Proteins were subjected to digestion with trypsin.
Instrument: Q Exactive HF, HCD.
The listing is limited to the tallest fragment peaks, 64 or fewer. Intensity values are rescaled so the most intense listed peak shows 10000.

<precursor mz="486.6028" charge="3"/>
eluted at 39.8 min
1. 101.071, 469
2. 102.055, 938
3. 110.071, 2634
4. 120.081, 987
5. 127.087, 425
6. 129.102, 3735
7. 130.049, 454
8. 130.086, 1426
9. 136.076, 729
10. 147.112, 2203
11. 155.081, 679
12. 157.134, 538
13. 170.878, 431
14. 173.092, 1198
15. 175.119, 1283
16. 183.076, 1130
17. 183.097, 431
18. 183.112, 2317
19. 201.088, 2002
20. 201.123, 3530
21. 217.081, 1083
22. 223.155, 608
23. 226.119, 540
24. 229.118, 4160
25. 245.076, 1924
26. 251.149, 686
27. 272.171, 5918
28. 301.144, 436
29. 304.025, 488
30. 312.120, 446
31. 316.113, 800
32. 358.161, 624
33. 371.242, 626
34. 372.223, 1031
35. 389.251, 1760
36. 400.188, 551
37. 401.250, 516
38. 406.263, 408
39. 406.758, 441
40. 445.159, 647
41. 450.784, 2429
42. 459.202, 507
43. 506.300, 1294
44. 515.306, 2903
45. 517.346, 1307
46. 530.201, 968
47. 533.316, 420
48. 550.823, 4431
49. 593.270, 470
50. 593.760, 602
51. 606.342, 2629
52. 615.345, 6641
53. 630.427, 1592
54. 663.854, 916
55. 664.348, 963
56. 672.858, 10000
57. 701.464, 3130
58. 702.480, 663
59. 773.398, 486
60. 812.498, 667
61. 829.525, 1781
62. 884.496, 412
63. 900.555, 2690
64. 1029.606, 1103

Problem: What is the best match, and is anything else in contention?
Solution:
- LDEAEAQALKGGKK (0.99)

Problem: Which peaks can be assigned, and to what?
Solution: 101.071 Imm-Q, 102.055 Imm-E, 129.102 y1-H2O+, 130.086 y1-NH3+, 147.112 y1+, 173.092 int(EA-CO), 183.076 int(EA-H2O), 201.088 int(EA), 201.123 a2+, 217.081 int(DE-CO), 229.118 b2+, 245.076 int(DE), 316.113 int(DEA), 358.161 b3+, 371.242 y4-H2O+, 372.223 y4-NH3+, 389.251 y4+, 406.758 y8-NH3++, 445.159 int(DEAE), 450.784 y9++, 506.300 y10-H2O++, 515.306 y10++, 517.346 y5+, 550.823 y11++, 606.342 y12-H2O++, 615.345 y12++, 630.427 y6+, 663.854 y13-H2O++, 664.348 y13-NH3++, 672.858 y13++, 701.464 y7+, 812.498 y8-NH3+, 829.525 y8+, 900.555 y9+, 1029.606 y10+

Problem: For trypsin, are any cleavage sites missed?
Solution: After K10 and K13; 2 in total.